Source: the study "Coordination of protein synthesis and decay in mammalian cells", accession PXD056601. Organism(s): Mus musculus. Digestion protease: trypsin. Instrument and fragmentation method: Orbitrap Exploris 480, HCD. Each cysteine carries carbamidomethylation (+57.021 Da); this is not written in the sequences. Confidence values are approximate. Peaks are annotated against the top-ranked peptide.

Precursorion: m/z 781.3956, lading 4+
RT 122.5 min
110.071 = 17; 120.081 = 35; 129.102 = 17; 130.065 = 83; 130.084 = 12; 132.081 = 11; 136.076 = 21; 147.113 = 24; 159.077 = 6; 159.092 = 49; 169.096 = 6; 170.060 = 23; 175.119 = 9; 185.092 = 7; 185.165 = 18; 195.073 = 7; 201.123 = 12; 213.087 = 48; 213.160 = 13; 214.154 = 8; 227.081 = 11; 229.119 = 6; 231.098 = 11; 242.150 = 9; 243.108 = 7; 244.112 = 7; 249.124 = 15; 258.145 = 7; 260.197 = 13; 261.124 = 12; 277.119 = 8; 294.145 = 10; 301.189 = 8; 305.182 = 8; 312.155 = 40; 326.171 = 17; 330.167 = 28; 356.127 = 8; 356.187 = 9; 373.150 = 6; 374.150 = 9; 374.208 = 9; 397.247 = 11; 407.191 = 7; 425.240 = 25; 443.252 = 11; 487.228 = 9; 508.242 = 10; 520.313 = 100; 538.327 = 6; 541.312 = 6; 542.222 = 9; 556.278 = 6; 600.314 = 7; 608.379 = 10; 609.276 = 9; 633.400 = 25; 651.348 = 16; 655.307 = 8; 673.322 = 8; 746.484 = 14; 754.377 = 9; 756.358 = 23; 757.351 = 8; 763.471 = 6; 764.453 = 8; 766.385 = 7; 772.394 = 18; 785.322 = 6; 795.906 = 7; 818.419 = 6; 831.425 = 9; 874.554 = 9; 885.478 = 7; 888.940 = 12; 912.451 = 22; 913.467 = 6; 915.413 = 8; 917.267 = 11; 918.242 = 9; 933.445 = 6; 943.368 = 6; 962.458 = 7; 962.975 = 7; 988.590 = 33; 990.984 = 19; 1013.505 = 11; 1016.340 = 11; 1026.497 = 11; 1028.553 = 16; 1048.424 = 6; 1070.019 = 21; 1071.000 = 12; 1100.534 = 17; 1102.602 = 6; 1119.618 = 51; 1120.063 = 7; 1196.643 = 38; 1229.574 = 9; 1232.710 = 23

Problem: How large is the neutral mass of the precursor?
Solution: The calculation (m/z − 1.00728) × 4 returns 3121.553 Da.

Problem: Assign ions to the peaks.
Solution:
- 147.113: y1 +K
- 305.182: y3 +SA
- 541.312: y5 +HV
- 818.419: y8 +GGY
- 1028.553: y10 +PL
- 1196.643: y12 +PA
- 795.906: y16++
- 831.425: y17++ +A
- 888.940: y18++ +D
- 990.984: y20++ +GF
- 1026.497: y21++ +A
- 1070.019: y22++ +S
- 277.119: b2 +EF
- 673.322: b6
- 772.394: b7 +V
- 885.478: b8 +L
- 129.102: y1-H2O
- 130.084: y1-NH3
- 201.123: y2-NH3
- 542.222: b5-H2O
- 655.307: b6-H2O
- 754.377: b7-H2O
- 249.124: a2
- 258.145: int VSA
- 326.171: int PDL
- 425.240: int PDLV
- 487.228: int YHVS
- 538.327: int PDLVL
- 110.071: imm(H)
- 120.081: imm(F)
- 136.076: imm(Y)

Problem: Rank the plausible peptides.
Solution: EFAPDLVLVSAGFDAAEGHPAPLGGYHVSAK [secure, 99%]
Probably mixed in: ETVIMNQILPYIK (2+, m/z 781.44): b2 231.098, y2 260.197, b3 330.167, b4 443.252, y4 520.313, y5 633.400, y6 746.484, y8 988.590, y9 1119.618, y10 1232.710